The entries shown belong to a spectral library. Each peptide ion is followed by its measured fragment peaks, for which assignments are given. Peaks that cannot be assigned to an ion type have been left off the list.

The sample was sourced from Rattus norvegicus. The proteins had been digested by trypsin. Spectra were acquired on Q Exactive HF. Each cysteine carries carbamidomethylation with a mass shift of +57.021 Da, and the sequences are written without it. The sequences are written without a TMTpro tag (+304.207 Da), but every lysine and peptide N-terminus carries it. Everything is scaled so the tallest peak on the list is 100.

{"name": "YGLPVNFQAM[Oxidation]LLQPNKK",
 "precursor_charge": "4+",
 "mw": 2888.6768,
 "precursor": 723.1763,
 "mz_values": [120.081, 136.076, 169.134, 197.129, 219.080, 234.124, 262.120, 268.166, 276.135, 305.215, 311.172, 332.164, 440.283, 451.320, 458.241, 468.278, 525.300, 610.389, 638.384, 735.437, 806.511, 834.506, 883.622, 948.548, 997.665, 1094.719, 1095.617, 1205.754, 1294.708, 1335.862, 1448.948],
 "intensity_values": [42, 11, 7, 6, 5, 4, 3, 3, 5, 13, 14, 4, 5, 27, 4, 7, 24, 17, 100, 7, 5, 27, 4, 34, 5, 81, 19, 19, 16, 13, 5],
 "assignment": ["imm. F", "imm. Y", "PV-CO internal", "PV internal", "AM[Oxidation] internal", "NF-CO internal", "NF internal", "GLP internal", "FQ internal", "intact tag", "PVN internal", "AM[Oxidation]L internal", "a1+", "y1+", "PVNF internal", "b1+", "b2+", "a3+", "b3+", "b4+", "a5+", "b5+", "y2+", "b6+", "y3+", "y4+", "b7+", "y5-NH3+", "b9+", "y6+", "y7+"]}
ID confidence: 99%